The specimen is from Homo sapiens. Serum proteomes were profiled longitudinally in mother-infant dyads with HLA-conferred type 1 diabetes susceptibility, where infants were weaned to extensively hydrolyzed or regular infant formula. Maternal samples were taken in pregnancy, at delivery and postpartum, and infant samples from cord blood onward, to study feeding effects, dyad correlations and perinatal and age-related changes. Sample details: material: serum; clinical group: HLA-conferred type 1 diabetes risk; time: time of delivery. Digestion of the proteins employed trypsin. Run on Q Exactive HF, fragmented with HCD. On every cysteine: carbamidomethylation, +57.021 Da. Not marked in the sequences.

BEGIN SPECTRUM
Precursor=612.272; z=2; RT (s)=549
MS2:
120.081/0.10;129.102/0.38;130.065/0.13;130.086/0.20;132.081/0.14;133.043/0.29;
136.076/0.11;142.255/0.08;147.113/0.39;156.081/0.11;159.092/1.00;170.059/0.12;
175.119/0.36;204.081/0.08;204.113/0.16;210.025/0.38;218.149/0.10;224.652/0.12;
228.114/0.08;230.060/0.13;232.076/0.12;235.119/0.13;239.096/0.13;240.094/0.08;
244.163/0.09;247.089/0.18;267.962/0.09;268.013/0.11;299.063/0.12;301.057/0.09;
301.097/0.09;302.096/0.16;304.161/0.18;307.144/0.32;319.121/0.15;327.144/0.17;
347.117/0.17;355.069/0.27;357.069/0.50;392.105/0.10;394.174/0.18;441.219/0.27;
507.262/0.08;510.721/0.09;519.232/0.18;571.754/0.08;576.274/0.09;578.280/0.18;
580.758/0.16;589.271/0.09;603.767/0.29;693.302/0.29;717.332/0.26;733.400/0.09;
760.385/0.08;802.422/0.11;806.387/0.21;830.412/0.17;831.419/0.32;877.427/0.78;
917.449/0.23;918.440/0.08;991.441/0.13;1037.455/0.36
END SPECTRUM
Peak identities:
* 175.119 = y1 +R
* 304.161 = y2 +E
* 441.219 = y3 +H
* 578.280 = y4 +H
* 693.302 = y5 +S[+27.9949]
* 806.387 = y6 +L
* 877.427 = y7 +A
* 1037.455 = y8 +C
* 519.232 = y8++
* 347.117 = b2 +WC
* 510.721 = y8-NH3++
* 319.121 = a2
* 133.043 = imm. C(cam)
* 159.092 = imm. W
Best candidate: WCALS[+27.9949]HHER
Probability: 0.90
Theoretical neutral mass: 1222.5302 Da
Intensity explained: 36%
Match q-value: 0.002
Protein: Serotransferrin (TF, P02787)
Position in protein: 363-371
Species: Homo sapiens
Precursor neutral mass: 1222.529 Da
Stretches of unproven order: none